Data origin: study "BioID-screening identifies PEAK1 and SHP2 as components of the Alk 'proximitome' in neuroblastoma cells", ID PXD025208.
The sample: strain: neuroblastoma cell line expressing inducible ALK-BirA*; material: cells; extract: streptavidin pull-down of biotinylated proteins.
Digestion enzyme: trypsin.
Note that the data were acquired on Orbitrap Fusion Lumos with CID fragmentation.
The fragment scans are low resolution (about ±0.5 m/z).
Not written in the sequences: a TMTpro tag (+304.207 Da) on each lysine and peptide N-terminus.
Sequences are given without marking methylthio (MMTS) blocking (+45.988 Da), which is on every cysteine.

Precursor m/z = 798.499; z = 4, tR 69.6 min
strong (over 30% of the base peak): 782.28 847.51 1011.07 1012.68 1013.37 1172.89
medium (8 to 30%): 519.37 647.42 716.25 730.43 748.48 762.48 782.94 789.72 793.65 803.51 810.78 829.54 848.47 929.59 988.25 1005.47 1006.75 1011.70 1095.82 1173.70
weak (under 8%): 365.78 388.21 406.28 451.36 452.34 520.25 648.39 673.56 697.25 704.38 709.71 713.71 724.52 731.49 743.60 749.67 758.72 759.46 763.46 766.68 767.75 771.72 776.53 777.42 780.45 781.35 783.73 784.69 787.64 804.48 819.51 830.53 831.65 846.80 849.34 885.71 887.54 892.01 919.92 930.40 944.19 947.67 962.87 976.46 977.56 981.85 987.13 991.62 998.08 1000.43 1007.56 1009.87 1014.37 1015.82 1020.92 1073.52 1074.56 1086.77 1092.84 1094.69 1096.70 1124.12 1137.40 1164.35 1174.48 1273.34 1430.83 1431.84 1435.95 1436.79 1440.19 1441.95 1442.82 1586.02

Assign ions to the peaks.
451.36,y1
762.48,y4
1586.02,y12
793.65,y12^2
1009.87,y13^2
716.25,y15^3
1172.89,y17^2
782.28,y17^3
929.59,y21^3
406.28,b1
519.37,b2
647.42,b3
748.48,b4
847.51,b5
803.51,b10^2
887.54,b12^2
944.19,b13^2
1086.77,b16^2
810.78,b18^3
730.43,b4-H2O
829.54,b5-H2O
520.25,b2+i
648.39,b3+i
749.67,b4+i
763.46,y4+i
848.47,b5+i

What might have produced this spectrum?
* TIQTVPTGAKPAILTATRPITK (99%)

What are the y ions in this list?
y1, y4, y12, y13, y15, y17 and y21.